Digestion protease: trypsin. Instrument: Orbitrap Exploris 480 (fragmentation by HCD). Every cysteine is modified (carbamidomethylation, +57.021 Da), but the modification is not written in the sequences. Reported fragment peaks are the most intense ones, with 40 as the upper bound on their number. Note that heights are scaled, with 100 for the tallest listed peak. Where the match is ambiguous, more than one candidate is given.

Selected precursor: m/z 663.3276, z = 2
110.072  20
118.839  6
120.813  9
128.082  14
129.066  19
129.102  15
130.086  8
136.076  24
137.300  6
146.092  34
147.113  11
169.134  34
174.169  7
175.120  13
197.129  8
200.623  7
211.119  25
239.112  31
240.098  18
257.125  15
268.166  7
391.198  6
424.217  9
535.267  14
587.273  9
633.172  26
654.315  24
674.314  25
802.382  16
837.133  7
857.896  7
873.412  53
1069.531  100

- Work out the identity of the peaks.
  147.11: y1 +K; 424.22: y4 +GGY; 587.27: y5 +Y; 674.31: y6 +S; 802.38: y7 +Q; 873.41: y8 +A; 1069.53: y10 +PV; 535.27: y10²⁺; 257.13: b2 +QQ; 129.10: y1-H2O; 130.09: y1-NH3; 239.11: b2-H2O; 240.10: b2-NH3; 654.32: p-H2O²⁺; 169.13: int PV-CO; 197.13: int PV; 268.17: int PVA; 136.08: Y immonium

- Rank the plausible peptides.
  QQPVAQSYGGYK, very strong, 99%

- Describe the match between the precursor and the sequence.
  The error is -0.4 ppm, given a calculated m/z of 663.3279.

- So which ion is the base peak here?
  What appears at m/z 1069.531 is y10, namely the last 10 residues (PVAQSYGGYK), charge 1+.